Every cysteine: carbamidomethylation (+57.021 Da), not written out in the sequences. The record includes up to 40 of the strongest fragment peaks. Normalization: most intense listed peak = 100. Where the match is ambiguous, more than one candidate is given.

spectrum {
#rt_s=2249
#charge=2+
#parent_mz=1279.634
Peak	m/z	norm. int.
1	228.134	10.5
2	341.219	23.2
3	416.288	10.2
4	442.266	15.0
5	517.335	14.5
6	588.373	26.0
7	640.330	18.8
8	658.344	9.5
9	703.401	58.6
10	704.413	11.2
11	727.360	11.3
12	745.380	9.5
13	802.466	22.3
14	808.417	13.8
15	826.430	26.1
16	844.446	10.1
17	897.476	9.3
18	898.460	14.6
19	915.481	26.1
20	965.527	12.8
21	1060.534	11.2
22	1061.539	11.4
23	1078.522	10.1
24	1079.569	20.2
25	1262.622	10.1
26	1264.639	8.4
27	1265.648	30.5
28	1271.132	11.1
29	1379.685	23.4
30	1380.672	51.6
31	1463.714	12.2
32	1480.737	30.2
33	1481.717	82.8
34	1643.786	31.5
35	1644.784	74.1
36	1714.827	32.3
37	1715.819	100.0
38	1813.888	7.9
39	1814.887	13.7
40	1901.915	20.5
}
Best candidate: NLLTSESVAYTNGQ(deam)NYVN(deam)ATGLVK
ID confidence: 55%
Alternatives: NLLTSESVAYTN(deam)GQNYVN(deam)ATGLVK (prob. 35%)
The fragments leave the site open.
Observed mass: 2557.253 Da
Annotated peaks, taking the likeliest candidate: {"228.134": "b2", "341.219": "b3", "416.288": "y4", "442.266": "b4", "517.335": "y5", "588.373": "y6", "640.330": "b6-H2O", "658.344": "b6", "703.401": "y7", "727.360": "b7-H2O", "745.380": "b7", "802.466": "y8", "826.430": "b8-H2O", "844.446": "b8", "897.476": "b9-H2O", "898.460": "b9-NH3", "915.481": "b9", "965.527": "y9", "1060.534": "b10-H2O", "1061.539": "b10-H2O isotope", "1078.522": "b10", "1079.569": "y10", "1265.648": "y12", "1271.132": "precursor-NH3++", "1379.685": "y13", "1463.714": "y14-NH3", "1480.737": "y14", "1643.786": "y15", "1714.827": "y16", "1813.888": "y17", "1814.887": "y17 isotope"}

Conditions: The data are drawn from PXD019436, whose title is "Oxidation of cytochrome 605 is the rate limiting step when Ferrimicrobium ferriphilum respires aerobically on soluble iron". Sample source (organism): Ferrimicrobium acidiphilum DSM 19497. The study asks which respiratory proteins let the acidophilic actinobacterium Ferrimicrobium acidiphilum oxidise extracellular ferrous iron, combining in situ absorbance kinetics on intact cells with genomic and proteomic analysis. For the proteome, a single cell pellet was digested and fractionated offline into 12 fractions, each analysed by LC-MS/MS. Recorded for this sample: strain: DSM 19497; material: cells. The proteins had been digested by trypsin. Instrument and fragmentation method: Orbitrap Fusion, HCD.